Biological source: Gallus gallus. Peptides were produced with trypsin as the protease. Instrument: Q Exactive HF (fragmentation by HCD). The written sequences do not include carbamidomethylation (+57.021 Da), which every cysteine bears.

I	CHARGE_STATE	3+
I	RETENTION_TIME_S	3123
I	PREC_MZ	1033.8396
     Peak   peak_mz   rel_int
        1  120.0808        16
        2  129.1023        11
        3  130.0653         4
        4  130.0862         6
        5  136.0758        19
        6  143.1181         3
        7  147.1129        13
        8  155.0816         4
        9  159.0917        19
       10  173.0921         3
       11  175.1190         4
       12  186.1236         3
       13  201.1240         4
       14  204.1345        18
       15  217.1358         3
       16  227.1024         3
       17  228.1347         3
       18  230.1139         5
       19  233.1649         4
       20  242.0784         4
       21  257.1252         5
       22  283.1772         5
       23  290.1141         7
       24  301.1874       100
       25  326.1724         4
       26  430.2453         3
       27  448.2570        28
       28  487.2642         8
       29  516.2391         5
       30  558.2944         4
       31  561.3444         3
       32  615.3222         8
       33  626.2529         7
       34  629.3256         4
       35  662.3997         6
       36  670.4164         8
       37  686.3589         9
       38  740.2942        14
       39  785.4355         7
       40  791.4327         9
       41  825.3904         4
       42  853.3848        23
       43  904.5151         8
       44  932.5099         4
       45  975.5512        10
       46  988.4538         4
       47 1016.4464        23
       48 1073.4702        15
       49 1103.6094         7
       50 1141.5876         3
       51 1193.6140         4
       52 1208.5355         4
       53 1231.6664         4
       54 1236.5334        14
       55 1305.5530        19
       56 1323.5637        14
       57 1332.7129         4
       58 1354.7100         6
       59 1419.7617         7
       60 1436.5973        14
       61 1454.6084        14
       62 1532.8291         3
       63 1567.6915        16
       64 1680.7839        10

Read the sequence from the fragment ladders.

Precursor m/z = 1033.8396, charge = 3+, neutral mass = 3098.497 Da.

Here is the y series, read from the C-terminus and starting from water plus a proton (19.018):
y1 147.1129: +128.0951 = K
y2 204.1345: +57.0216 = G
y3 301.1874: +97.0529 = P
y4 448.2570: +147.0696 = F
y5 561.3444: +113.0874 = L/I
y7 791.4327: +230.0883 = maybe E + T; order not shown
y8 904.5151: +113.0824 = L/I
y9 975.5512: +71.0361 = A
y10 1103.6094: +128.0582 = Q
y11 1231.6664: +128.0570 = Q
y12 1332.7129: +101.0465 = T
y13 1419.7617: +87.0488 = S
y14 1532.8291: +113.0674 = L/I
Mass difference, last y ion to MH+: 1566.68 = a stretch of undetermined residues

For the b series, read from the N-terminus and start from a proton (1.007):
b? 626.2529: +625.2456 = a stretch of undetermined residues
b? 740.2942: +114.0413 = N
b? 853.3848: +113.0906 = L/I
b? 1016.4464: +163.0616 = Y
b? 1073.4702: +57.0238 = G
b? 1236.5334: +163.0632 = Y
b? 1323.5637: +87.0303 = S
b? 1454.6084: +131.0447 = M
b? 1567.6915: +113.0831 = L/I
b? 1680.7839: +113.0924 = L/I

These steps get as far as <gap 625.2456>NLYGYSMLLSTQQAL<gap 230.0883>LFPGK, leaving the gaps open. L is written for L/I.

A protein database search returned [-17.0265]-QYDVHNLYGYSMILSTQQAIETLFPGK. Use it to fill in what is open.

Gap 625.2456 -> [-17.0265]-QYDVH (625.250)
Gap 230.0883 -> ET (230.090)
Its calculated mass is 3098.506 Da, and the precursor gives 3098.497.

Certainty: 0.99
Labelled peaks: 301.19 y3 | 448.26 y4 | 1016.45 b8 | 853.38 b7 | 1305.55 b11-H2O | 136.08 immonium Y | 204.13 y2 | 120.08 immonium F | 1567.69 b13 | 1073.47 b9 | 1454.61 b12 | 1323.56 b11 | 1436.60 b12-H2O | 1236.53 b10 | 740.29 b6 | 147.11 y1 | 129.10 y1-H2O | 975.55 y9 | 1680.78 b14 | 791.43 y7 | 904.52 y8 | 626.25 b5 | 1103.61 y10 | 1419.76 y13 | 130.09 y1-NH3 | 257.13 internal QQ | 230.11 internal TQ | 283.18 y3-H2O | 1231.67 y11 | 1332.71 y12 | 932.51 y17^2 | 988.45 a8 | 201.12 internal LS | 155.08 internal PG | 1208.54 a10 | 825.39 a7 | 186.12 y2-H2O | 228.13 internal NL | 1532.83 y14 | 561.34 y5 | 430.25 y4-H2O